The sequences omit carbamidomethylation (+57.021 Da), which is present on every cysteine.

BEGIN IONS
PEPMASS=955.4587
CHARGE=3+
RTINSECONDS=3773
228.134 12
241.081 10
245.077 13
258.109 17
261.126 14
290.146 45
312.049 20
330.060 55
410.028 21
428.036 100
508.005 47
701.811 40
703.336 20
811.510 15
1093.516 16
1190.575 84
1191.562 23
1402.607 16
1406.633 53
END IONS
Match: SVVQALGNAFGNYHSEPYVQLQGDDR
Chance of being right: 60%
Neutral mass: 2863.354 Da
Interpreted peaks: 1190.575 y10, 1406.633 y12, 290.146 y2, 703.336 y6, 1093.516 y9

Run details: Sample origin: Klebsiella pneumoniae. Sample conditions: extract: phosphopeptide enrichment. Enzyme used for proteolysis: trypsin. The instrument in this experiment was TripleTOF 5600.